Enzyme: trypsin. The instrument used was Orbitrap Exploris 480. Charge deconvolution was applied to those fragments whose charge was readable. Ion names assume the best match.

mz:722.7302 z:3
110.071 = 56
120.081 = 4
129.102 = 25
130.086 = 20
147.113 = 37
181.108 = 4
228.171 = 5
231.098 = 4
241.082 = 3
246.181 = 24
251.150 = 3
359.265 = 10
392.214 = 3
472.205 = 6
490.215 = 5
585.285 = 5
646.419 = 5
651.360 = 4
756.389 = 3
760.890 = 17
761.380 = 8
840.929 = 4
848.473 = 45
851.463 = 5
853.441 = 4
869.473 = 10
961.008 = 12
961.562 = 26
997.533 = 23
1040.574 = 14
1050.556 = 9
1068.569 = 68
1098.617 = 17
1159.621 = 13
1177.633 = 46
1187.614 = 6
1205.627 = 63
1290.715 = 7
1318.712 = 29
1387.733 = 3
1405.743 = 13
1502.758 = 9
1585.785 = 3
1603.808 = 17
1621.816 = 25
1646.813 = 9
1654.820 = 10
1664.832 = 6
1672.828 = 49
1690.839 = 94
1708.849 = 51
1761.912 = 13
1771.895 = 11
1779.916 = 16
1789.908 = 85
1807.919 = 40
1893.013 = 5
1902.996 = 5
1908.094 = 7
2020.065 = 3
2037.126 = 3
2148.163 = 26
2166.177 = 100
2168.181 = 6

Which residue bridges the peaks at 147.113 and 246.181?
Peak-to-peak difference 99.068; matches valine (V), residue mass 99.068.

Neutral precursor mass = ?
Mass (neutral) 2165.169 Da, computed as (m/z − 1.00728) × 3.

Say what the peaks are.
y1 147.113 | y2 246.181 | y3 359.265 | y6 646.419 | y8 848.473 | y9 961.562 | y10 1098.617 | y17 1908.094 | y18 2037.126 | b6 756.389 | b7 869.473 | b8 997.533 | b9 1068.569 | b10 1205.627 | b11 1318.712 | b12 1405.743 | b13++ 760.890 | b14 1621.816 | b15 1708.849 | b16 1807.919 | b17++ 961.008 | b18 2020.065 | y1-H2O 129.102 | y1-NH3 130.086 | y2-H2O 228.171 | b2-H2O 241.082 | b7-H2O 851.463 | b9-H2O 1050.556 | b10-H2O 1187.614 | b12-H2O 1387.733 | b13-H2O 1502.758 | b14-H2O 1603.808 | b15-H2O 1690.839 | b16-H2O 1789.908 | b17-H2O 1902.996 | a2 231.098 | a9 1040.574 | a10 1177.633 | a11 1290.715 | a16 1779.916 | precursor 2166.177 | int. HI 251.150 | imm(H) 110.071

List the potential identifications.
EEEIRVLQAHISDTSVIVK, probability 0.99

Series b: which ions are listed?
b6, b7, b8, b9, b10, b11, b12, b13, b14, b15, b16, b17 and b18.